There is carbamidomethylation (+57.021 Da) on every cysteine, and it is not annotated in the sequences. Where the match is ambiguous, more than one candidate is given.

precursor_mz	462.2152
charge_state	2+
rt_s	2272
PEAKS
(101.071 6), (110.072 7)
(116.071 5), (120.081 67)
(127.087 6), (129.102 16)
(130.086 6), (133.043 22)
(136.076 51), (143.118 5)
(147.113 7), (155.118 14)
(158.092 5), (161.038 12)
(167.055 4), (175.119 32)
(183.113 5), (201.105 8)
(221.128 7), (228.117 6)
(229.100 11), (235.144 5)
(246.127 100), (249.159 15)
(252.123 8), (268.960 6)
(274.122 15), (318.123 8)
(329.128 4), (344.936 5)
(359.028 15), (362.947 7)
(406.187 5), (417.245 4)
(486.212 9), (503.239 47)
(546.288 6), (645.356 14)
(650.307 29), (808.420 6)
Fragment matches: 175.12 (y1), 406.19 (y3), 503.24 (y4), 252.12 (y4^2+), 650.31 (y5), 274.12 (b2), 158.09 (y1-NH3), 318.12 (y2-NH3), 486.21 (y4-NH3), 133.04 (a1), 246.13 (a2), 329.13 (internal-PAC), 120.08 (Imm-F)
Potential peptides:
* CLFPACR (strong)
Formula: C39H62N12O10S2 | Calculated mass: 922.4153 Da | Matched intensity: 58% | Bonds covered: 4 of 6 | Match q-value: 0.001 | From protein: Carbonic anhydrase 3 (Ca3, P16015) | Measured neutral mass: 922.416 Da | Specificity: one end was not made by the enzyme

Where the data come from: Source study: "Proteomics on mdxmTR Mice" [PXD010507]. The sample derives from Mus musculus. Sample details: strain: mdxmTR; material: skeletal muscle. Digestion was done with trypsin. Acquired on Q Exactive.